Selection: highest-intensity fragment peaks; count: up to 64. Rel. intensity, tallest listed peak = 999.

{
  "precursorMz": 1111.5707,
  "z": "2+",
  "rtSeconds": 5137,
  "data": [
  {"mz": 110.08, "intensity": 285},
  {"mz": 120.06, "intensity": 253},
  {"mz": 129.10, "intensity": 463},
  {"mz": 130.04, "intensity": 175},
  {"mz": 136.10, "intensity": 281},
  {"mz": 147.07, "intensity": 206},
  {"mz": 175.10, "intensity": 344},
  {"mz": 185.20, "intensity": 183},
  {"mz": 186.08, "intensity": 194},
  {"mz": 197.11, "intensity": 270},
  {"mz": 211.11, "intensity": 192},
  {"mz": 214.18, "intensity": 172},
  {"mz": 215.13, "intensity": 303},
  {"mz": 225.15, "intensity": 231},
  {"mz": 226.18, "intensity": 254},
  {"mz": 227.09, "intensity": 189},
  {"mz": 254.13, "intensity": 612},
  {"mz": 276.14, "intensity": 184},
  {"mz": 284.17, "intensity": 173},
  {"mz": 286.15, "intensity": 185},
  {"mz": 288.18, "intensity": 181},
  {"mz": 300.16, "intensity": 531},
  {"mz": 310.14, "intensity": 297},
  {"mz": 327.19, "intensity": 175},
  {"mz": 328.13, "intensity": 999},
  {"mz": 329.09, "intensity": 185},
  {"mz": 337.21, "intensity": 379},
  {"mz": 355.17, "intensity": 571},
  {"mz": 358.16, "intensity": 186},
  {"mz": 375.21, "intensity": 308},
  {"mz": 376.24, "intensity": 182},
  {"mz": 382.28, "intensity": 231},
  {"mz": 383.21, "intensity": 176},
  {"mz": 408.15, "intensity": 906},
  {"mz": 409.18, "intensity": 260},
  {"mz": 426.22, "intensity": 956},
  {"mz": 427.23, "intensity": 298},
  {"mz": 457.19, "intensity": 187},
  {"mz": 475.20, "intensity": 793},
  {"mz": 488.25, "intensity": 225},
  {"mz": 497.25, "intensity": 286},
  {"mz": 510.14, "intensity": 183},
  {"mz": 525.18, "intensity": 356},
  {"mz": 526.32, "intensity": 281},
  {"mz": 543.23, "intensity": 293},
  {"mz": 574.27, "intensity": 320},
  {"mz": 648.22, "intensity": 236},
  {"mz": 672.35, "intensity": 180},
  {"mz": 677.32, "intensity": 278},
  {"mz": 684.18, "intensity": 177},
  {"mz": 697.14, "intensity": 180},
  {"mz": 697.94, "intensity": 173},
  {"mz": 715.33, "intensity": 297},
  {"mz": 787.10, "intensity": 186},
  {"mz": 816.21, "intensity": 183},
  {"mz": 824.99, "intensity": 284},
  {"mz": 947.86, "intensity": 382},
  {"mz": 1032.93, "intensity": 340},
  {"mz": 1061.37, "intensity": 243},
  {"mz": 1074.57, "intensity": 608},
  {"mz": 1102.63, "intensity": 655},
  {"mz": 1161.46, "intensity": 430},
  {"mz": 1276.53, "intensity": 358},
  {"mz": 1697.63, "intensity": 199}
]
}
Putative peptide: [+42.0106]-DGIFVEDKDSPYVNLIVTR
How sure: 80%
Neutral mass: 2221.127 Da
Ions assigned: y1+ = 175.10; y2+ = 276.14; y3+ = 375.21; y4+ = 488.25; y6+ = 715.33; y9+ = 1074.57; y10+ = 1161.46; y11+ = 1276.53; y14++ = 824.99; y16++ = 947.86; y18++ = 1032.93; b2+ = 215.13; b3+ = 328.13; b4+ = 475.20; b5+ = 574.27; b9+ = 1061.37; y3-NH3+ = 358.16; b2-H2O+ = 197.11; b3-H2O+ = 310.14; b4-H2O+ = 457.19; a3+ = 300.16; p-H2O++ = 1102.63; imm. F = 120.06; imm. Y = 136.10

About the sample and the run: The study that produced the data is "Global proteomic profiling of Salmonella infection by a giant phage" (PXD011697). The sample is from Salmonella phage SPN3US. Sample conditions: material: cells; medium: M9CA medium with glucose. Enzyme used for proteolysis: trypsin. The measurements were made on Orbitrap Fusion Lumos. Fragments were measured at unit resolution, so match them within 0.5 m/z.